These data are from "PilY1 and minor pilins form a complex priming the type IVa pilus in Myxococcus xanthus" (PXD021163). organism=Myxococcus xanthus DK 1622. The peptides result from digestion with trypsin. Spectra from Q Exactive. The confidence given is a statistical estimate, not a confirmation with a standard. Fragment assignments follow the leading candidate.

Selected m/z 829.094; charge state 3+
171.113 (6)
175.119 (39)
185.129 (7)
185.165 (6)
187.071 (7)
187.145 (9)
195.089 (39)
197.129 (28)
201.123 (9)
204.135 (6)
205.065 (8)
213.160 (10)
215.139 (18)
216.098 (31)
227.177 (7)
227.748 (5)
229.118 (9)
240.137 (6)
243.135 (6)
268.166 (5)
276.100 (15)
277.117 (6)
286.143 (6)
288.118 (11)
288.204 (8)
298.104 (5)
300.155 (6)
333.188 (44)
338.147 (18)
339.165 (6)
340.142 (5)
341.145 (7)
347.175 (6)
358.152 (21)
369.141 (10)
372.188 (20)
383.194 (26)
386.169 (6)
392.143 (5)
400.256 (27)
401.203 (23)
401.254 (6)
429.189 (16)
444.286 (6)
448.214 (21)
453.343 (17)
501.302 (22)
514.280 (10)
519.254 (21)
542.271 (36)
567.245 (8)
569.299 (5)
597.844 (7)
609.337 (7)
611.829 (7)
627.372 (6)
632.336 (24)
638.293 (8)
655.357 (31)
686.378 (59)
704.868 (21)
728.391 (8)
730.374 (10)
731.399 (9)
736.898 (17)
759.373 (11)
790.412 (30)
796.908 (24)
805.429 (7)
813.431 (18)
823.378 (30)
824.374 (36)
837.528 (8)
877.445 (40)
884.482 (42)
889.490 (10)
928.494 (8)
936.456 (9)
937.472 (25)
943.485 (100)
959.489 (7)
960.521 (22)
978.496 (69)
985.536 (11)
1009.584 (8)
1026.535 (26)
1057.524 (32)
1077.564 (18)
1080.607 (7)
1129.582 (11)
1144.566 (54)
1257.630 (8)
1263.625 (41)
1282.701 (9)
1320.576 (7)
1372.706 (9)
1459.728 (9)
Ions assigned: [(195.089, "b2"), (268.166, "APV internal"), (286.143, "VGE internal"), (340.142, "b3-H2O"), (341.145, "DGAP internal"), (358.152, "b3"), (372.188, "KDGA internal"), (383.194, "PVGE internal"), (429.189, "b4"), (444.286, "y4"), (501.302, "y5"), (514.280, "a5"), (542.271, "b5"), (611.829, "b12++"), (632.336, "y6"), (655.357, "b6"), (704.868, "b14++"), (730.374, "y15++"), (790.412, "y8"), (877.445, "y9"), (978.496, "y10"), (1026.535, "b10"), (1077.564, "y11"), (1263.625, "y13"), (1459.728, "y15")]
Assignment: HGYAILKDGAPVGEVTSGTMGPTVK
Assignment confidence: 0.99
PTMs: none
Formula: C109H177N29O35S
Theoretical neutral mass: 2484.2683 Da
From protein: Aminomethyltransferase (gcvT, Q1D7X4)
Location: 297-321
Species: Myxococcus xanthus
Measured neutral mass: 2484.260 Da
Order not fixed by the main ion series: H1-G2, K7-A10, P11-V12, G13-E14, G18-T19, P22-K25